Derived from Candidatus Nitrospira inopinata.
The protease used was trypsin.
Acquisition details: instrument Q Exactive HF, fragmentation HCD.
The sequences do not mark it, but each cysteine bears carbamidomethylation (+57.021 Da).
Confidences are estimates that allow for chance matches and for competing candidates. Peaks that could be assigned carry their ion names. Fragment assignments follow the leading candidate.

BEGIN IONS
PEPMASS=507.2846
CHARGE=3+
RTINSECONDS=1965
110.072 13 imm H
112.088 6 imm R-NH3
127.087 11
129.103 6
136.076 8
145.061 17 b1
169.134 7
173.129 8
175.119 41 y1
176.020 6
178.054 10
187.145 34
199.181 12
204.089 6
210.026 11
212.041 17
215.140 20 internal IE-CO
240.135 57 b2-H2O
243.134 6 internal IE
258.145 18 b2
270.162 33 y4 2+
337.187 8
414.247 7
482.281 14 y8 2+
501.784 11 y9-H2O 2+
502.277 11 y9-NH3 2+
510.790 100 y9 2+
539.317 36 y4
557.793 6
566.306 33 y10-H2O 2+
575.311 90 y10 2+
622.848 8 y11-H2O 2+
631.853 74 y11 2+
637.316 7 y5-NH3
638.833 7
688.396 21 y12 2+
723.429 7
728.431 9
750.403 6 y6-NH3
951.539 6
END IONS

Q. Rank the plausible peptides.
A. [+43.0058]-TLIEGPVLDHARR (strong, 90%)

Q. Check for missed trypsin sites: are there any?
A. 1 skipped, after R12.

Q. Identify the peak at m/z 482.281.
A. The signal at m/z 482.281 is annotated y8 2+: the last 8 residues (PVLDHARR), charge 2+.

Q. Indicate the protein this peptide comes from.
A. Acetylornithine aminotransferase (argD, A0A0S4KP51), residues 298 to 310.